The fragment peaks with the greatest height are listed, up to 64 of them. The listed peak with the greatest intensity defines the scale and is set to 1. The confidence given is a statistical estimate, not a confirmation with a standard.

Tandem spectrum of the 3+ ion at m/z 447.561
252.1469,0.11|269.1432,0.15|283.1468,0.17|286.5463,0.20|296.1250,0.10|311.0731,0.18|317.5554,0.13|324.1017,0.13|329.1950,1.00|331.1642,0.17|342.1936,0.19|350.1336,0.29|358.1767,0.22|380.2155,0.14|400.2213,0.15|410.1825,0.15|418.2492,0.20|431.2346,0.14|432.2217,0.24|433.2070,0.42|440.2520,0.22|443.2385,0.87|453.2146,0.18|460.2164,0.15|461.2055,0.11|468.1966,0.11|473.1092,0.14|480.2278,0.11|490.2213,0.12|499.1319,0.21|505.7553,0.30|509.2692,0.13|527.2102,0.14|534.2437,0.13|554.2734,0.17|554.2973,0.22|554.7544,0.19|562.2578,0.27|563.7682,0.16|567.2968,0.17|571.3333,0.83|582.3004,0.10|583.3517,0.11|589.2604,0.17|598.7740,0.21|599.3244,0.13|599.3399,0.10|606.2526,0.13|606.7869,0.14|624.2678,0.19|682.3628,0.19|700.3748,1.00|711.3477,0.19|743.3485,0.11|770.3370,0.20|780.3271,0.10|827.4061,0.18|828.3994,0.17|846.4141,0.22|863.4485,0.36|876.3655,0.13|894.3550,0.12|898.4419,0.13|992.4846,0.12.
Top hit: KSDFYEKNPGR (99%)
Mods: none | Share of listed intensity explained: 49% | Bond coverage: 7 of 10 | From protein: sn-glycerol-3-phosphate-binding periplasmic protein UgpB (ugpB, Q578E6) | Neutral mass: 1339.661 Da
Labelled peaks: 329.20: y3 | 700.37: y6 | 443.24: y4 | 571.33: y5 | 863.45: y7 | 505.76: y8^2 | 350.13: internal SDF | 432.22: y7^2 | 846.41: y7-17 | 770.34: b6 | 554.75: y9-17^2 | 682.36: y6-18 | 624.27: b5-17 | 554.27: y9-18^2 | 331.16: b3 | 460.22: b4-18 | 606.79: y10^2 | 898.44: b7 | 992.48: y8-18 | 461.21: b4-17

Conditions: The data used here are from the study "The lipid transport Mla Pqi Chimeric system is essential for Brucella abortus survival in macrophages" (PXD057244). The specimen is from Brucella abortus. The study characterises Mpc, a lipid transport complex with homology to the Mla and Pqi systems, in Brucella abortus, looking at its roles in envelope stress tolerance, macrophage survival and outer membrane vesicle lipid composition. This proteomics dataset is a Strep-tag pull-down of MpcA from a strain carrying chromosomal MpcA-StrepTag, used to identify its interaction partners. Sample details: material: cell lysate; extract: Strep-tag affinity pull-down of MpcA (MagStrep XT beads). Cleaved with trypsin. Instrument: timsTOF Pro.